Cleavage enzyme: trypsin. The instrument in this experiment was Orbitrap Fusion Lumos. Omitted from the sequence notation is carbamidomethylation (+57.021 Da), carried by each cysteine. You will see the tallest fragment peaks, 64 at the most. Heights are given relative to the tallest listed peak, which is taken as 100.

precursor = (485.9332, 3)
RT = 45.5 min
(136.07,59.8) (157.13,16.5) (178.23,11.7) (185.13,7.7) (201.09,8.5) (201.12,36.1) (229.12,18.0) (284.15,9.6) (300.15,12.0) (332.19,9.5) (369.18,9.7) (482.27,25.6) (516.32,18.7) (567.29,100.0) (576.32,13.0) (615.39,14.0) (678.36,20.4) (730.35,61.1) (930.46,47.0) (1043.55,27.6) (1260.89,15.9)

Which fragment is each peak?
567.29	y5+
284.15	y5++
730.35	y6+ +Y
930.46	y8+ +SI
1043.55	y9+ +L
229.12	b2+ +VE
300.15	b3+ +A
201.12	a2+
157.13	internal AI-CO
185.13	internal AI
201.09	internal EA
136.07	immonium Y

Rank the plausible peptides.
VEAILSIYPEGHK
Estimated confidence: high, 99%

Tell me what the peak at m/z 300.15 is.
Ion: b3+. m/z: 300.15. Corresponds to the first 3 residues (VEA), charge 1+.

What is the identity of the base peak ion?
The ion y5+ accounts for m/z 567.29: the last 5 residues (PEGHK), charge 1+.

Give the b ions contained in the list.
b2 and b3.

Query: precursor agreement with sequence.
That is an error of +0.6 ppm, since the calculated m/z is 485.9329.